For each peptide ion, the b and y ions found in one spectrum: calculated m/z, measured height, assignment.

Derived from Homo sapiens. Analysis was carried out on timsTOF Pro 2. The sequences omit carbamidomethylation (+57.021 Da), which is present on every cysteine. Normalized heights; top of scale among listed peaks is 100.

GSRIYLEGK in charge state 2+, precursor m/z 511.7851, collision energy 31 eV
204.134	37	y2
301.162	17	b3
333.177	30	y3
414.246	32	b4
446.261	20	y4
577.309	33	b5
609.324	28	y5
690.393	49	b6
722.408	10	y6
819.436	100	b7
876.457	36	b8
878.509	17	y7

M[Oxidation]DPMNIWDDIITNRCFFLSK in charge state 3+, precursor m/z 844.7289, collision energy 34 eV
263.070	100	b2
491.163	73	b4
718.290	6	b6
866.395	89	b14++
907.948	64	y14++
957.497	62	y7
964.490	53	y15++
1021.512	67	y16++
1135.558	59	y18++
1193.072	60	y19++

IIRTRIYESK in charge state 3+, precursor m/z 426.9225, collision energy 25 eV
458.790	47	b7++
523.311	39	b8++
526.251	36	y4
566.827	100	b9++
583.338	19	y9++
639.335	43	y5

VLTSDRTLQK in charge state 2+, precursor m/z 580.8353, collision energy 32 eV
213.160	88	b2
388.255	49	y3
489.303	100	y4
516.266	22	b5
645.404	56	y5
672.367	35	b6
773.415	36	b7
847.463	58	y7
886.499	60	b8
948.511	63	y8
1014.558	81	b9
1061.595	54	y9

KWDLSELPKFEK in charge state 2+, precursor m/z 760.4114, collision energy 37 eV
315.182	46	b2
423.224	71	y3
430.208	38	b3
543.293	60	b4
630.325	37	b5
648.372	77	y5
761.456	100	y6
872.451	7	b7
890.498	60	y7
969.504	50	b8
977.530	55	y8
1097.599	78	b9
1205.641	67	y10
1244.667	48	b10
1373.710	85	b11
1391.721	28	y11

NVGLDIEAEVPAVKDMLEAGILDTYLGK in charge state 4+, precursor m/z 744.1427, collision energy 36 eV
384.224	92	b4
461.766	92	y8++
480.282	57	y4
490.277	100	y9++
499.251	82	b5
581.329	55	y5
612.335	55	b6
696.356	50	y6
741.378	27	b7
809.440	59	y7
812.415	39	b8
841.427	92	b16++
941.457	56	b9
962.490	74	b18++
967.519	84	y18++
979.546	34	y9
1026.520	65	b20++
1040.526	59	b10
1050.583	36	y10
1179.626	35	y11
1181.614	96	y22++

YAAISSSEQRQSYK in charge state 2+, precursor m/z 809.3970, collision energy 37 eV
306.145	62	b3
419.229	43	b4
506.261	100	b5
525.267	57	y4
809.426	55	y6
1025.501	35	y8
1199.565	47	y10

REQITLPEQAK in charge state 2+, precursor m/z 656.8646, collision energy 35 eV
218.150	11	y2
286.151	17	b2
346.208	29	y3
414.210	29	b3
475.251	18	y4
527.294	16	b4
572.304	30	y5
628.341	11	b5
685.388	13	y6
741.425	100	b6
786.436	34	y7
838.478	15	b7
967.521	36	b8
1095.579	16	b9
1166.616	18	b10

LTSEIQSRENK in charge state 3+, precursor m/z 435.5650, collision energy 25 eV
261.156	68	y2
381.199	27	y6++
458.248	64	b8++
502.262	37	y8++
545.778	100	y9++
546.299	52	y4
596.302	49	y10++
633.331	46	y5
761.390	12	y6
874.474	68	y7

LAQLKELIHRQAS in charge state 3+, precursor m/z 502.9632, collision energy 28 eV
299.656	64	y5++
313.187	40	b3
412.741	86	y7++
426.271	54	b4
461.247	59	y4
477.262	73	y8++
541.309	26	y9++
554.366	59	b5
597.851	100	y10++
598.306	63	y5
601.872	35	b10++
661.881	62	y11++
665.901	12	b11++
683.409	50	b6
697.399	92	y12++
701.420	38	b12++
711.390	55	y6
796.493	30	b7
824.474	55	y7
909.577	28	b8
953.516	29	y8
1081.611	24	y9
1194.695	39	y10

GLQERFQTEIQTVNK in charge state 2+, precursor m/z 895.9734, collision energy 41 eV
261.156	100	y2
461.272	84	y4
584.315	66	b5
589.330	94	y5
702.414	86	y6
831.457	73	y7
859.442	59	b7
1089.532	50	b9
1202.616	39	b10
1330.675	57	b11
1431.723	56	b12
1492.775	50	y12
1530.791	36	b13

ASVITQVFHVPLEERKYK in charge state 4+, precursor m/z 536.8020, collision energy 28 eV
362.211	88	y5++
483.274	36	y7++
531.801	85	y8++
581.335	82	y9++
594.372	77	y4
600.335	55	b6
649.864	91	y10++
699.404	71	b7
711.393	66	b13++
723.399	98	y11++
723.415	72	y5
772.933	54	y12++
836.962	100	y13++
852.457	37	y6
887.486	80	y14++
944.028	19	y15++
1062.594	56	y8
1161.663	52	y9

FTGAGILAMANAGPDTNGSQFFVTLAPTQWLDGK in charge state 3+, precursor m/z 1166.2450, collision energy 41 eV
319.161	16	y3
432.245	13	y4
508.264	16	y9++
547.287	18	b6
615.330	40	y11++
618.325	17	y5
660.372	12	b7
731.409	22	b8
738.398	26	y13++
746.383	9	y6
811.932	26	y14++
862.449	30	b9
875.962	19	y15++
933.486	16	b10
944.484	100	y8
1015.521	29	y9
1047.529	4	b11
1055.534	17	y19++
1118.566	14	b12
1128.605	17	y10
1161.574	19	y21++
1175.588	13	b13
1190.084	26	y22++
1229.652	15	y11
1282.624	2	y24++
1318.143	13	y25++
1328.721	13	y12
1419.182	13	y27++
1475.789	11	y13
1488.715	12	b16
1602.758	10	b17